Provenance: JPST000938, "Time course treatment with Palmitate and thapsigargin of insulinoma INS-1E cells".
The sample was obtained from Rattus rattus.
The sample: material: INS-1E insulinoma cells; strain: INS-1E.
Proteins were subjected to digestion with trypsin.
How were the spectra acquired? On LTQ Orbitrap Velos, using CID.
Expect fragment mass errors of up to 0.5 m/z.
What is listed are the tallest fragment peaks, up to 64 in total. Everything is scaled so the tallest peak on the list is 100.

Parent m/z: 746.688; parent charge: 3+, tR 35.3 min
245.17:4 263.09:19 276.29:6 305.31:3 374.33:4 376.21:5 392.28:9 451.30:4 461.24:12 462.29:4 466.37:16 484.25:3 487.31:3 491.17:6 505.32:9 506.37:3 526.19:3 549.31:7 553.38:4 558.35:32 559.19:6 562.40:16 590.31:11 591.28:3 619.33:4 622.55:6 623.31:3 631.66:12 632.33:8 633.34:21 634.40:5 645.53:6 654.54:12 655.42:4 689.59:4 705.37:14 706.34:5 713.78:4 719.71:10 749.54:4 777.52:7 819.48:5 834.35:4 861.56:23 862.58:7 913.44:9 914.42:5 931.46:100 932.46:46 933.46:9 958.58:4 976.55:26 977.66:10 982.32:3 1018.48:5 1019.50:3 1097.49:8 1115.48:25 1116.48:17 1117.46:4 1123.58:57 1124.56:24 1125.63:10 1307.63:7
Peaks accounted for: 931.46: y8; 1123.58: b7; 932.46: y8+i; 558.35: y10^2; 976.55: b6; 1115.48: y10; 1124.56: b7+i; 861.56: b5; 633.34: b3; 1116.48: y10+i; 562.40: b7^2; 466.37: y8^2; 705.37: y6; 654.54: b9^2; 461.24: y4; 631.66: y11^2; 590.31: y5; 977.66: b6+i; 505.32: b2; 913.44: y8-18; 392.28: b1; 1097.49: y10-18; 862.58: b5+i; 549.31: y10-18^2; 1307.63: b9; 276.29: y2; 645.53: b9-18^2; 706.34: y6+i; 634.40: b3+i; 1018.48: y9; 958.58: b6-18; 834.35: y7; 462.29: y4+i; 487.31: b2-18; 1019.50: y9+i; 506.37: b2+i; 591.28: y5+i
Best match: [+304.2054]-SLQDLDM[+15.9949]PSPEDEGQTR
Confidence: 99%
Calculated monoisotopic mass: 2237.0425 Da; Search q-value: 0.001; Observed mass: 2237.042 Da; Residues whose order the peaks leave open: D4-L5, G14-Q15, T16-R17